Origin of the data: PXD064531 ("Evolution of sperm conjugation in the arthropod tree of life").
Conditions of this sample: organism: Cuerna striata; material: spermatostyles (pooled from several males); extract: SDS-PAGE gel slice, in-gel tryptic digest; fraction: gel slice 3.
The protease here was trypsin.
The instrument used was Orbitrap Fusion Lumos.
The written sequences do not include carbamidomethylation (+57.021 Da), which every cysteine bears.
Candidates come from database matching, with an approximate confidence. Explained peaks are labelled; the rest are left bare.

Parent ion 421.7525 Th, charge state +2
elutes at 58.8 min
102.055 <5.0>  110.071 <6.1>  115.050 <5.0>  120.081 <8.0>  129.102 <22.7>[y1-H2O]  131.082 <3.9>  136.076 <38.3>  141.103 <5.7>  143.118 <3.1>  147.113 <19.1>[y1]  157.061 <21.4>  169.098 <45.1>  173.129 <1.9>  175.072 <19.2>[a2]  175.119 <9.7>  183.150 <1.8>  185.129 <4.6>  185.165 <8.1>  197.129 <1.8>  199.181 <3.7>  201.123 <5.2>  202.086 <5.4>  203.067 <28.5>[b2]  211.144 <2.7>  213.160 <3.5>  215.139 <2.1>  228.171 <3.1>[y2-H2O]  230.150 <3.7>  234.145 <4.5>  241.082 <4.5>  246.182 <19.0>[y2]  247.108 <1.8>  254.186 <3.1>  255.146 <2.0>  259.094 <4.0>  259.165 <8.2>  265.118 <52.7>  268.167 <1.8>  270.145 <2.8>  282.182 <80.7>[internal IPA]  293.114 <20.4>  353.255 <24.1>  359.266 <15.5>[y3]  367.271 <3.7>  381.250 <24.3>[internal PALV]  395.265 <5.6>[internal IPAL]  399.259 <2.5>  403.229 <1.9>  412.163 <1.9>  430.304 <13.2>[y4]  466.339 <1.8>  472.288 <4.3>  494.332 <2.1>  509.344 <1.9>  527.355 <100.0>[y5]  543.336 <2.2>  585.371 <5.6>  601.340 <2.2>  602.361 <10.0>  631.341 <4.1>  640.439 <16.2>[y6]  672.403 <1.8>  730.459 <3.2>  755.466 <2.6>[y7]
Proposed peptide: SDIPALVK
ID confidence: very strong, 99%
Precursor error: -0.6 ppm
Explained intensity: 50%
Bond coverage: 7 of 7
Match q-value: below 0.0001
From protein: Fe-containing alcohol dehydrogenase-like C-terminal domain-containing protein (g.6567, A0A1B6F6C9)
Residues: 61-68
Precursor neutral mass: 841.490 Da